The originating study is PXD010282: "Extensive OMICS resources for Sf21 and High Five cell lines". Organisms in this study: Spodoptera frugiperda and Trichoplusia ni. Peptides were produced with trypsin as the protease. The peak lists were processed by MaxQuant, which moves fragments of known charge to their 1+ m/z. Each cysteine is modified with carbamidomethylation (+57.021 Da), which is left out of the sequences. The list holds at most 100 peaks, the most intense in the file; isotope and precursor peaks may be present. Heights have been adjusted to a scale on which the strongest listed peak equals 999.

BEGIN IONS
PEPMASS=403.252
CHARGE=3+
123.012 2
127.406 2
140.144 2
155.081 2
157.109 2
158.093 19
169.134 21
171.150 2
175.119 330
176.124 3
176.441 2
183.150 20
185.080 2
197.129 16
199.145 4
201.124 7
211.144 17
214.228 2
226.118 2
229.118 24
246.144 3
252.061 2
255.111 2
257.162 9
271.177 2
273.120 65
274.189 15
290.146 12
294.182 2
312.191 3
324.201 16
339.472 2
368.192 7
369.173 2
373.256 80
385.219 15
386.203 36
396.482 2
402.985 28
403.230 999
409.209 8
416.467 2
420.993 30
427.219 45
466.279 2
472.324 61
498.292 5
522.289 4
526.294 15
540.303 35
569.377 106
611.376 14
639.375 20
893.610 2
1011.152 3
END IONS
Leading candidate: LPLTDVPVVVR
Probability correct: 0.99
Modifications: none | Chemical formula: C56H98N14O15 | Calculated monoisotopic mass: 1206.7336 Da | Protein match: Glycine--tRNA ligase (LOC113494610, A0A7E5VKI3) | Precursor neutral mass: 1206.734 Da
Assignments: y1-H2O 157.109, y1-NH3 158.093, int(VP-CO) 169.134, int(VV-CO) 171.150, y1 175.119, y1+i 176.124, a2 183.150, int(VP) 197.129, int(VV) 199.145, b2 211.144, y2-NH3 257.162, y2 274.189, int(PLT-H2O) 294.182, int(PLT) 312.191, y3 373.256, int(PLTD) 427.219, y4 472.324, b5-H2O 522.289, b5 540.303, y5 569.377, a6 611.376, b6 639.375